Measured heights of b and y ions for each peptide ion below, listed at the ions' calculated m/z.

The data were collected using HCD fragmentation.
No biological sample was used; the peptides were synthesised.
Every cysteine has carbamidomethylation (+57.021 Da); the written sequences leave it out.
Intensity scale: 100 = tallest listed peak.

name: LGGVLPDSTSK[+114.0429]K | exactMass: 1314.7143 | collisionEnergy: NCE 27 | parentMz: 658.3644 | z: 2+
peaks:
147.1128 / 3 (y(1));
171.1128 / 2 (b(2));
228.1343 / 7 (b(3));
327.2027 / 31 (b(4));
389.2507 / 3 (y(2));
438.7247 / 10 (y(7)^2);
440.2867 / 11 (b(5));
476.2827 / 2 (y(3));
495.2667 / 7 (y(8)^2);
577.3304 / 2 (y(4));
601.8224 / 3 (y(11)^2);
664.3624 / 4 (y(5));
779.3893 / 5 (y(6));
876.4421 / 100 (y(7));
989.5262 / 26 (y(8));
1202.6376 / 2 (y(11))

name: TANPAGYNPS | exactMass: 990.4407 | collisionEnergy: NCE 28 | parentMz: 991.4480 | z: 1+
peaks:
203.1026 / 29 (y(2));
287.1350 / 22 (b(3));
317.1456 / 18 (y(3));
384.1878 / 10 (b(4));
455.2249 / 22 (b(5));
512.2463 / 23 (b(6));
675.3097 / 73 (b(7));
705.3203 / 100 (y(7));
789.3526 / 74 (b(8));
819.3632 / 16 (y(8));
886.4053 / 12 (b(9))

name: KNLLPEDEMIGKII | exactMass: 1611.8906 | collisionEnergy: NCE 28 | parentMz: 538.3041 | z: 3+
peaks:
132.1019 / 52 (y(1));
243.1452 / 6 (b(2));
245.1860 / 23 (y(2));
272.1969 / 16 (y(5)^2);
283.6867 / 2 (b(5)^2);
337.7171 / 13 (y(6)^2);
348.2080 / 2 (b(6)^2);
356.2292 / 12 (b(3));
373.2809 / 9 (y(3));
405.7214 / 9 (b(7)^2);
430.3024 / 90 (y(4));
469.3133 / 100 (b(4));
470.2427 / 6 (b(8)^2);
535.7630 / 6 (b(9)^2);
543.3865 / 73 (y(5));
566.3661 / 6 (b(5));
572.7996 / 20 (y(10)^2);
629.3416 / 2 (y(11)^2);
674.4269 / 34 (y(6));
695.4086 / 19 (b(6));
741.4053 / 35 (b(13)^2);
742.9051 / 3 (y(13)^2);
803.4695 / 6 (y(7));
810.4356 / 46 (b(7));
918.4965 / 7 (y(8));
939.4782 / 74 (b(8));
1070.5187 / 37 (b(9));
1183.6028 / 10 (b(10));
1240.6241 / 7 (b(11))

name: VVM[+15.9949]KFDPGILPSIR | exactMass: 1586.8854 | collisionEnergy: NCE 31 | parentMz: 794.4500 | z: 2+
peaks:
175.1190 / 5 (y(1));
199.1441 / 9 (b(2));
346.1795 / 12 (b(3));
472.2878 / 17 (y(4));
585.3719 / 11 (y(5));
621.3429 / 4 (b(5));
621.8639 / 6 (y(11)^2);
695.3816 / 11 (y(12)^2);
736.3698 / 13 (b(6));
744.9158 / 1 (y(13)^2);
755.4774 / 4 (y(7));
852.5302 / 100 (y(8));
967.5571 / 19 (y(9));
1003.5281 / 1 (b(9));
1114.6255 / 19 (y(10));
1116.6122 / 3 (b(10));
1242.7205 / 7 (y(11))

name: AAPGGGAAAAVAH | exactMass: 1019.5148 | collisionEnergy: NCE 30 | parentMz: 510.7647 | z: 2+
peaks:
143.0815 / 2 (b(2));
156.0768 / 11 (y(1));
227.1139 / 6 (y(2));
326.1823 / 2 (y(3));
397.2194 / 3 (y(4));
411.1987 / 3 (b(6));
439.7276 / 100 (y(11)^2);
468.2565 / 3 (y(5));
475.2462 / 3 (y(12)^2);
482.2358 / 2 (b(7));
539.2936 / 4 (y(6));
553.2729 / 5 (b(8));
610.3307 / 2 (y(7));
667.3522 / 2 (y(8));
724.3737 / 6 (y(9));
781.3951 / 11 (y(10));
878.4479 / 3 (y(11))

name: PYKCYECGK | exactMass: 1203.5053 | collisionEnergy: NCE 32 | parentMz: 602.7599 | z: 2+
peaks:
147.1128 / 13 (y(1));
204.1343 / 18 (y(2));
261.1234 / 42 (b(2));
364.1649 / 47 (y(3));
389.2183 / 10 (b(3));
472.7019 / 38 (y(7)^2);
493.2075 / 21 (y(4));
549.2490 / 10 (b(4));
554.2335 / 44 (y(8)^2);
656.2708 / 34 (y(5));
712.3123 / 7 (b(5));
816.3015 / 100 (y(6));
841.3549 / 8 (b(6));
944.3964 / 98 (y(7));
1107.4598 / 49 (y(8))

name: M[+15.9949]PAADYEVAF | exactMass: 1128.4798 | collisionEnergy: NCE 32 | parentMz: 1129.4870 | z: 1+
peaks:
166.0863 / 6 (y(1));
237.1234 / 7 (y(2));
245.0954 / 100 (b(2));
316.1326 / 79 (b(3));
336.1918 / 5 (y(3));
387.1697 / 40 (b(4));
502.1966 / 62 (b(5));
665.2599 / 30 (b(6));
794.3026 / 51 (b(7));
893.3710 / 10 (b(8))